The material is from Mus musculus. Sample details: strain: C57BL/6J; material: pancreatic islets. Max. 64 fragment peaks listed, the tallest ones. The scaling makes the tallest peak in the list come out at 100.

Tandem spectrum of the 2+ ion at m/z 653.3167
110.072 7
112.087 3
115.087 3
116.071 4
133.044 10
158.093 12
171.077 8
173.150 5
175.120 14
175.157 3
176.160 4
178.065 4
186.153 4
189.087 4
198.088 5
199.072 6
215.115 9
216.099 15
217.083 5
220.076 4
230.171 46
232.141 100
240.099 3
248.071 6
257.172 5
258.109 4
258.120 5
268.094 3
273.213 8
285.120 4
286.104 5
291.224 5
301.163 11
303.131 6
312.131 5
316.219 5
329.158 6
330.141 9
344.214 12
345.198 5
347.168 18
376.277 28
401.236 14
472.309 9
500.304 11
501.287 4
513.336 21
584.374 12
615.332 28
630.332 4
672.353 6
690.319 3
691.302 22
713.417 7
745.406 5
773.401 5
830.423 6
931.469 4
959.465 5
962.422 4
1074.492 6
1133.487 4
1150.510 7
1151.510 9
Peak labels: imm. R-NH3 at 112.087, y1-NH3 at 158.093, y1 at 175.120, internal-GTG-H2O at 198.088, y2-NH3 at 215.115, internal-GTG at 216.099, tag ion at 230.171, y2 at 232.141, a1 at 316.219, y3-H2O at 329.158, y3-NH3 at 330.141, b1 at 344.214, y3 at 347.168, b2 at 401.236, a3 at 472.309, b3 at 500.304, b4 at 615.332, b5 at 672.353, y7 at 691.302, a6 at 745.406, b6 at 773.401, b7 at 830.423, a8 at 931.469, b8 at 959.465, y10 at 962.422, b9 at 1074.492
Sequence: (+229.16)-NGVN(+0.98)GTGEN(+0.98)GR (confident)
Mods: a TMT 6/10/11-plex tag on the N-terminus, deamidation on N4 and deamidation on N9; Chemical formula: C48[13C]4H85N16[15N]O22; Calculated mass: 1304.6160 Da; Mass error: +2.2 ppm; Cleavages seen: 10 of 10; Organism: Mus musculus